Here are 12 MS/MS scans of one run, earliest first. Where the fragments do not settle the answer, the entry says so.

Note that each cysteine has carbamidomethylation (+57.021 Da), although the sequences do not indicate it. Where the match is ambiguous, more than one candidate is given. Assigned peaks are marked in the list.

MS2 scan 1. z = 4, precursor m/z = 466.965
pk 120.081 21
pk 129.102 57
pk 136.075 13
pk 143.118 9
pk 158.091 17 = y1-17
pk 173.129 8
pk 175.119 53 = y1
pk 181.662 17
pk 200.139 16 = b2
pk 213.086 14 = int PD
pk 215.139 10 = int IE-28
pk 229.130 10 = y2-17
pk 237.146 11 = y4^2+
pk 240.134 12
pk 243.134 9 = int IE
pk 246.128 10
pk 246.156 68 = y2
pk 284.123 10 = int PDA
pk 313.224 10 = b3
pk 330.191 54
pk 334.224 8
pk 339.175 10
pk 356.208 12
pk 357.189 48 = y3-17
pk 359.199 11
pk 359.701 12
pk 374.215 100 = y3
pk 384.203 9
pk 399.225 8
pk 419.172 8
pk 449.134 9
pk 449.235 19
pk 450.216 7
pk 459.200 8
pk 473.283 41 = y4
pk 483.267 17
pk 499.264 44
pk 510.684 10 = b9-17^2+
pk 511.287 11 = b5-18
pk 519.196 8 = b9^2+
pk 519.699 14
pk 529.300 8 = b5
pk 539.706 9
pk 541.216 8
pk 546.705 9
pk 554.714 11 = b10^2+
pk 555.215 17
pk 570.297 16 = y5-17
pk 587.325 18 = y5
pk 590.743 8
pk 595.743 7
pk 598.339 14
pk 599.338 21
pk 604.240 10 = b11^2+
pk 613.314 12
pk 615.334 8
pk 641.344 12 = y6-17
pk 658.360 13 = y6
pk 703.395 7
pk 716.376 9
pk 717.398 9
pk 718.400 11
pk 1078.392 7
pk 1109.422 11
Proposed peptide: AKIESENPDAVANVQAR plus an iron(III) ion in place of three protons (+52.911 Da), site not determined
Certainty: 0.90
Other contenders: none close

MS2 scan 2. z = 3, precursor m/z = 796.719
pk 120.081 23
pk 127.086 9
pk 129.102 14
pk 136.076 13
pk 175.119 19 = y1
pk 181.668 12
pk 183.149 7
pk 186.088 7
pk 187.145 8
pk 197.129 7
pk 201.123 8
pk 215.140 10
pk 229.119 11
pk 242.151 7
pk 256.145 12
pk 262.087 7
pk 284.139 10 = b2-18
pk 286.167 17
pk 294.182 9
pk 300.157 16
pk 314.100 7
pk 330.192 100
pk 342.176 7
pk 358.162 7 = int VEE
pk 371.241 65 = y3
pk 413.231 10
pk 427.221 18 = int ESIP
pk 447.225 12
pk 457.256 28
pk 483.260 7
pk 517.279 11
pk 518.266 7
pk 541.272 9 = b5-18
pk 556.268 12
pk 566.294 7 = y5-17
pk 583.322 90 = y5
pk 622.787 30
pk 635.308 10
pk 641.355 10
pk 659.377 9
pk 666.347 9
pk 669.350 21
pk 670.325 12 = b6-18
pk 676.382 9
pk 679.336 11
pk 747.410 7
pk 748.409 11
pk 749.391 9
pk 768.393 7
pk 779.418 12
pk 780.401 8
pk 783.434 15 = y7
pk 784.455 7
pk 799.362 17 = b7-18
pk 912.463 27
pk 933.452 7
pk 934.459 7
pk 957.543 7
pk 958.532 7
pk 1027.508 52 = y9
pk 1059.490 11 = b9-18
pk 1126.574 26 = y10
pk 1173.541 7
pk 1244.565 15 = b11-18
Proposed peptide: W(+15.99)VASVEELM(+15.99)NAVDESIPDPVR
Certainty: 0.35
Other contenders: other, probability 0.65

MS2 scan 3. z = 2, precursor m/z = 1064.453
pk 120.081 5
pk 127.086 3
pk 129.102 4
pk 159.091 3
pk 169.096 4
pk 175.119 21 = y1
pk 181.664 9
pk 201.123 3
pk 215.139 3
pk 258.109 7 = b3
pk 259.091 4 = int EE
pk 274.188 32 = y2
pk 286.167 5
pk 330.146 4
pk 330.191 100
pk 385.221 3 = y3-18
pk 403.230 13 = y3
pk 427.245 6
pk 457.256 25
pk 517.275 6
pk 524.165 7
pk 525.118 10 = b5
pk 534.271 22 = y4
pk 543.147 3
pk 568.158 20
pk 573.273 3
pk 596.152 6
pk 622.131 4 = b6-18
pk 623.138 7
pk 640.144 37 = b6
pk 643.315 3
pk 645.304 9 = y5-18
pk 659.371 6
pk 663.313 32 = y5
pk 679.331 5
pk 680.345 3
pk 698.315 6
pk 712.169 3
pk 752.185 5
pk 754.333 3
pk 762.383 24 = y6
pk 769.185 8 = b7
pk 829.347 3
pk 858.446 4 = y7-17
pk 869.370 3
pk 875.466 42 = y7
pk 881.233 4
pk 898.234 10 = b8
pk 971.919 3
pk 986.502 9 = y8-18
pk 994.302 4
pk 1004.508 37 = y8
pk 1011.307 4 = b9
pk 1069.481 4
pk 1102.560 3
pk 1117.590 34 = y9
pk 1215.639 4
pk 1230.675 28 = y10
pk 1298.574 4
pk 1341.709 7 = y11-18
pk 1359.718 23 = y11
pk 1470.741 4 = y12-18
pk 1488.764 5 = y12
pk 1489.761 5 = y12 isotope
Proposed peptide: ADAVDDEELLELVEMEVR with an iron(III) ion in place of three protons (+52.911 Da) (unlocalised)
Certainty: 0.90
Other contenders: none close

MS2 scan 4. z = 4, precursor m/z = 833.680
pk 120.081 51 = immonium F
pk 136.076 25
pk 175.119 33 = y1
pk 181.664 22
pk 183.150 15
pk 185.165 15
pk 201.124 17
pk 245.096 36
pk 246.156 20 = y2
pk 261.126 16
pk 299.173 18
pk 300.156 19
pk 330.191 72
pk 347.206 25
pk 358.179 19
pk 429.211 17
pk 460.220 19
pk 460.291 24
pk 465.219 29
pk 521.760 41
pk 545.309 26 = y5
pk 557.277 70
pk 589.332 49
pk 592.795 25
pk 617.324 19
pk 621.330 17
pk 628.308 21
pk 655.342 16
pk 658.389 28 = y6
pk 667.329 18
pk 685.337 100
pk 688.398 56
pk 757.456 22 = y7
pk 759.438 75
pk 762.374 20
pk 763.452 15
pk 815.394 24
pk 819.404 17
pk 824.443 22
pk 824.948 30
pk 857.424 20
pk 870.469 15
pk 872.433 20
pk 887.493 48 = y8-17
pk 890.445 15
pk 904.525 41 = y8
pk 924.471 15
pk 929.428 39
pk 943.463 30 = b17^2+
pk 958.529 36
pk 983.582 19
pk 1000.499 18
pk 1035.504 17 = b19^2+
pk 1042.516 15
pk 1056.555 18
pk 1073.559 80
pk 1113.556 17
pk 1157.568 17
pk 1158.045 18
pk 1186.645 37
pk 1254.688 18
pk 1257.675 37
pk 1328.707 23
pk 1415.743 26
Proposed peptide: IQHVELTDKATSM(+15.99)SEAQLADEIFVIADLAR picked at isotope +1
Certainty: 0.90
Other contenders: none close

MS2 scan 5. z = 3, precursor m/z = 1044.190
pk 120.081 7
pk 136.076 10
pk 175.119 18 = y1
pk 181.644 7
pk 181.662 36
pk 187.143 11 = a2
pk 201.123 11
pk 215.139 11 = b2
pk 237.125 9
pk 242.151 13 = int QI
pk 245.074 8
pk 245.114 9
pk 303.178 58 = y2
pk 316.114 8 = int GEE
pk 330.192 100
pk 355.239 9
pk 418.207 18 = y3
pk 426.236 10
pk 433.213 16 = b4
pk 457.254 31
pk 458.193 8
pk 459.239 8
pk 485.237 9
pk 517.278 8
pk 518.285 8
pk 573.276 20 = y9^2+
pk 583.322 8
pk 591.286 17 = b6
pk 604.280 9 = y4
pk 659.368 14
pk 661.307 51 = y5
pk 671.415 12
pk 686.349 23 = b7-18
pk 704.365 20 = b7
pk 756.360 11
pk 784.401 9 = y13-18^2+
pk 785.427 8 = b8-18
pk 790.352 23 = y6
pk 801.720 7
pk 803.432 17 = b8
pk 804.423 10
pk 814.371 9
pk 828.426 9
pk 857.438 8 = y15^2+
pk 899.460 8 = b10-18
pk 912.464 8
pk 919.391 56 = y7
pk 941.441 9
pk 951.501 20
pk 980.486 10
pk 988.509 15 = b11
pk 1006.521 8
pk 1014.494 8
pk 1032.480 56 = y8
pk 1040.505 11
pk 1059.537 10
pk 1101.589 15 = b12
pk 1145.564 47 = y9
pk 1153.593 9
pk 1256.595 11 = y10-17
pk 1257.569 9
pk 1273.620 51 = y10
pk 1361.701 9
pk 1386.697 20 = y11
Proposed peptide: TLAM(+15.99)SAIVGGALGEEAGAQIQLLEEGWDQR picked at isotope +1
Certainty: 0.99
Other contenders: none close

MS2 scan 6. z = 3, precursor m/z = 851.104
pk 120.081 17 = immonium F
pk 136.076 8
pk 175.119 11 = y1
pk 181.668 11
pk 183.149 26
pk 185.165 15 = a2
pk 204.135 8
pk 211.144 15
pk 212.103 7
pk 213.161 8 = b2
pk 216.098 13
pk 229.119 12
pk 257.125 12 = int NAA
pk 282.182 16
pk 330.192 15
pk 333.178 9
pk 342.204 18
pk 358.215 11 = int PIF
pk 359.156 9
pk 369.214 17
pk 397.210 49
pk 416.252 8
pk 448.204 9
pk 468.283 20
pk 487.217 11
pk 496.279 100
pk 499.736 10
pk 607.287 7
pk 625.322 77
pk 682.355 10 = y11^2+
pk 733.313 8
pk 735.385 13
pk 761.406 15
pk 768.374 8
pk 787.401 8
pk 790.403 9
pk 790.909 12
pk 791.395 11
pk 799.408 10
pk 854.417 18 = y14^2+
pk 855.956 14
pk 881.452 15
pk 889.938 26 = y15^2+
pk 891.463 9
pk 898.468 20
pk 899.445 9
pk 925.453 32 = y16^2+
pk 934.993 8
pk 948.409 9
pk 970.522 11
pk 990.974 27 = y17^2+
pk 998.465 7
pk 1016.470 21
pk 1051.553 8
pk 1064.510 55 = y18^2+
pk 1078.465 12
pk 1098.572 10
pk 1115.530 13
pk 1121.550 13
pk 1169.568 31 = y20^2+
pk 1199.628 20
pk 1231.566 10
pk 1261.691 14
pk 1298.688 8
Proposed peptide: VLPIFMAASQECINAALQDFRR picked at isotope +1
Certainty: 0.90
Other contenders: none close

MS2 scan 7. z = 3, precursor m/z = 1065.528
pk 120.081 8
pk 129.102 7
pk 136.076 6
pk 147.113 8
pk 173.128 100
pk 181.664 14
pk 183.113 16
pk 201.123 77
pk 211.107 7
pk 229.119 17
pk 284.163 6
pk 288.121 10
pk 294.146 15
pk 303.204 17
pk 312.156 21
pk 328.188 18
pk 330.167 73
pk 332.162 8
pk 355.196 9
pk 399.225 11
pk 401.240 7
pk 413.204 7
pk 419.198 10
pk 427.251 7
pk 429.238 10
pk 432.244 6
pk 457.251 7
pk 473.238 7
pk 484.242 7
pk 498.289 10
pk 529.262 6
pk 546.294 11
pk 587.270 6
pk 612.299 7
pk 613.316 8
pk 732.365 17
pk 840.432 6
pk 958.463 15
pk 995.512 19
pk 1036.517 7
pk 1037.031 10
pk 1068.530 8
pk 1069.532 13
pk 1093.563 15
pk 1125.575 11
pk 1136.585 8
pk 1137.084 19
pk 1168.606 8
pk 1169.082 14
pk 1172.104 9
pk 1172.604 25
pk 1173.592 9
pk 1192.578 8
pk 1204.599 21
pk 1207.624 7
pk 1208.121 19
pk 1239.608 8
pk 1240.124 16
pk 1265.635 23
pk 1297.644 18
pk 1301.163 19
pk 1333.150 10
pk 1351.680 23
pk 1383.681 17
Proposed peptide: unassigned

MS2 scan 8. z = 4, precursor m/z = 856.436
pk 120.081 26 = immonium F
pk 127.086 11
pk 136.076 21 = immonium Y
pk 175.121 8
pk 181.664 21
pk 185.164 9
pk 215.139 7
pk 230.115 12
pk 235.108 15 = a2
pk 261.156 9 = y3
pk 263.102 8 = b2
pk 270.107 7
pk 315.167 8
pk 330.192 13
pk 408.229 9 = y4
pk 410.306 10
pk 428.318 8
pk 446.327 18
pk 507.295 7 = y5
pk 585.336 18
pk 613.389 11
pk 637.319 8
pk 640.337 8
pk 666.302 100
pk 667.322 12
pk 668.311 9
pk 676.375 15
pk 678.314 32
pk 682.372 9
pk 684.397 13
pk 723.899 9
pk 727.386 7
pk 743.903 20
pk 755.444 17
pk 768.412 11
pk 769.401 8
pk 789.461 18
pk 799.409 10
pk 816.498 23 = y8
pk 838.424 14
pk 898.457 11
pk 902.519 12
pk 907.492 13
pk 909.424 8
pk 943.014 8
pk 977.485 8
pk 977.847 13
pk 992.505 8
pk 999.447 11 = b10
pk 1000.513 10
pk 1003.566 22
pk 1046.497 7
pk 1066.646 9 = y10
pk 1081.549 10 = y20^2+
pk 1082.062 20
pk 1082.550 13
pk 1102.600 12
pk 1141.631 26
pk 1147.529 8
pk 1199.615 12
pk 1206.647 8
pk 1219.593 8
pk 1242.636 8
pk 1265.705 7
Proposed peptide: DFTQPGGPQAFIYDAAQNYAAQHIPLVVFGGK picked at isotope +2
Certainty: 0.40
Other contenders: DFTQPGGPQAFIYDAAQN(+0.98)YAAQHIPLVVFGGK picked at isotope +1, probability 0.35; DFTQPGGPQAFIYDAAQ(+0.98)NYAAQHIPLVVFGGK picked at isotope +1, probability 0.10; DFTQPGGPQAFIYDAAQNYAAQ(+0.98)HIPLVVFGGK picked at isotope +1, probability 0.05
The extra dalton could be deamidation or an isotope peak.

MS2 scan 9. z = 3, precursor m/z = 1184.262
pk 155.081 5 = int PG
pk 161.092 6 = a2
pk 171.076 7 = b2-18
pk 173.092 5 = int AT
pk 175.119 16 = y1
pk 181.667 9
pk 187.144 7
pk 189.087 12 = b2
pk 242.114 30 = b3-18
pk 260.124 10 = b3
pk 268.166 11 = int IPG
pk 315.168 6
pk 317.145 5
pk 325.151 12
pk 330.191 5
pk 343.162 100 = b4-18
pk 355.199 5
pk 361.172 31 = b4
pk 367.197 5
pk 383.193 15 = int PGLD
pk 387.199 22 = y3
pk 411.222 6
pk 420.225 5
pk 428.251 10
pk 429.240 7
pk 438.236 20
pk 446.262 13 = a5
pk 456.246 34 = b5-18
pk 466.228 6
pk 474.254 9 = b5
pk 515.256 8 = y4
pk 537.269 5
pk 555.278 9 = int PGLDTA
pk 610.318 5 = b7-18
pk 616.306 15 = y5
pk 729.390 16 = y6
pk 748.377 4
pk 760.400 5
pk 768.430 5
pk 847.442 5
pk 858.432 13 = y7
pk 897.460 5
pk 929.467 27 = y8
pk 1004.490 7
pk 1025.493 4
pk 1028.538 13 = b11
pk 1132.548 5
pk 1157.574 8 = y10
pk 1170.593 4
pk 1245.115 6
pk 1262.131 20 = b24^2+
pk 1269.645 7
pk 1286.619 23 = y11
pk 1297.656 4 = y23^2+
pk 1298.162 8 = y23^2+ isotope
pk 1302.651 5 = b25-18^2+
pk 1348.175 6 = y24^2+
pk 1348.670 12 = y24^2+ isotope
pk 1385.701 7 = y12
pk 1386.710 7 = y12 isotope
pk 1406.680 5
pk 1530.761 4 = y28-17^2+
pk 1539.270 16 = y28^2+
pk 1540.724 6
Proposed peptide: TSATIPGLDTAPTNHQGLLSW(+3.99)VEEVAELTQPDR
Certainty: 0.75
Other contenders: other, probability 0.25

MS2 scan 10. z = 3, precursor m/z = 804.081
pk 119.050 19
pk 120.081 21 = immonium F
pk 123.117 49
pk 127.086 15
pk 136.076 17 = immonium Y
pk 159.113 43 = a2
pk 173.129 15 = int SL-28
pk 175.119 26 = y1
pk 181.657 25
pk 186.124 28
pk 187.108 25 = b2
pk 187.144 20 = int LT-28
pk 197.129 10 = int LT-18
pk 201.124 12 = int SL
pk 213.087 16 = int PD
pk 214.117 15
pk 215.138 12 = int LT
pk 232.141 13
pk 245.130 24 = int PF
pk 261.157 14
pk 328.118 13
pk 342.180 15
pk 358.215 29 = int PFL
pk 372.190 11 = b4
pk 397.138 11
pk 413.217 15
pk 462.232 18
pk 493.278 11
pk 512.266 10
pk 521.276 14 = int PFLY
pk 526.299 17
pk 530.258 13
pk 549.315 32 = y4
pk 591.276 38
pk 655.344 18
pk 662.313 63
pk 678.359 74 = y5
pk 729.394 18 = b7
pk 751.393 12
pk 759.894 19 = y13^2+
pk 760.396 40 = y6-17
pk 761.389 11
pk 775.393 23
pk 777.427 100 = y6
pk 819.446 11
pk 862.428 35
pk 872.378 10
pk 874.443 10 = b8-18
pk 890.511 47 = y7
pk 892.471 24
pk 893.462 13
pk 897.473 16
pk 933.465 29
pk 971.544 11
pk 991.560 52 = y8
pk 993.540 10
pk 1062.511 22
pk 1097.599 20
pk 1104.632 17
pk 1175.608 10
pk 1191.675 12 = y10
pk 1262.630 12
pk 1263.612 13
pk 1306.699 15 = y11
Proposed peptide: SVGQPFLYPDN(+0.98)SLTLVENFLR
Certainty: 0.98
Other contenders: none close

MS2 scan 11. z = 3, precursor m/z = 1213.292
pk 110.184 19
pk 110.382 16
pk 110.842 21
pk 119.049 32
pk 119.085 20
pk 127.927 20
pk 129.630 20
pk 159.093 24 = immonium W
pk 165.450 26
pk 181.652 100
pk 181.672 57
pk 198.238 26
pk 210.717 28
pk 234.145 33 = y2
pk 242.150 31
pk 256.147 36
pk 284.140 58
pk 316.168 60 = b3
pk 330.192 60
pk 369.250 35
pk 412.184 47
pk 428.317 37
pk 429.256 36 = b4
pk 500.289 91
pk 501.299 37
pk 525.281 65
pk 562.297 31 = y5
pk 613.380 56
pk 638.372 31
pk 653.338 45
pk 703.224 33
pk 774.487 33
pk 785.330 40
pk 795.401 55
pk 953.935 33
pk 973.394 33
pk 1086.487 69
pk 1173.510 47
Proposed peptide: MIALLAPGQGSQTEGMLSPWLQLPGAADQIAAWSK picked at isotope +1
Certainty: 0.60
Other contenders: other, probability 0.40

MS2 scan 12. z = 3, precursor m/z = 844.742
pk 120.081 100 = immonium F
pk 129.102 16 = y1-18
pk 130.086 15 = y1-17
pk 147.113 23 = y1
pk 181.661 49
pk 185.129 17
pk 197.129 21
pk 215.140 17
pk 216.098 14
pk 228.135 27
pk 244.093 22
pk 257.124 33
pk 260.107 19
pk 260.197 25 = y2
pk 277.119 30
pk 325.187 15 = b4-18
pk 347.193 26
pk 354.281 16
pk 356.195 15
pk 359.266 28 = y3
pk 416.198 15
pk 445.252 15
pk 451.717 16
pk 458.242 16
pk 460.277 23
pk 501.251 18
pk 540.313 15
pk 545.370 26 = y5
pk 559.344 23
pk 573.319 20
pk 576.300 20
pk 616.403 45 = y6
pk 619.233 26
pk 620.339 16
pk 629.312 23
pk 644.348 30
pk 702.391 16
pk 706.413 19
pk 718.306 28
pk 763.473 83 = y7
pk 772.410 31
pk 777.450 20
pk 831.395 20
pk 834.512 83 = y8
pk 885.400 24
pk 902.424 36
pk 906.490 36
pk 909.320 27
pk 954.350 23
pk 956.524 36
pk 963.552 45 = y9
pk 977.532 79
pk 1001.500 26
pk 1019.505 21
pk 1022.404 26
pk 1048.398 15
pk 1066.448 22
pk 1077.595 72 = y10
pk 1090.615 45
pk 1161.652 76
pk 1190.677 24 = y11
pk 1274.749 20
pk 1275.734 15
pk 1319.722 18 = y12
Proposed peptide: AGLTVDDIDLFELNEAFASVVLK plus an iron(III) ion in place of three protons (+52.911 Da), site not determined
Certainty: 0.90
Other contenders: none close

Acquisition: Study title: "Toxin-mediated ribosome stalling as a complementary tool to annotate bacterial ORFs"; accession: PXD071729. The sample is from Mycobacterium tuberculosis H37Rv. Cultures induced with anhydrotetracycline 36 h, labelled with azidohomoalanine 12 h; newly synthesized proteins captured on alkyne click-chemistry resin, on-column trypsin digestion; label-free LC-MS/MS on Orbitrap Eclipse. Digestion: trypsin. The peptides were measured on Orbitrap Eclipse.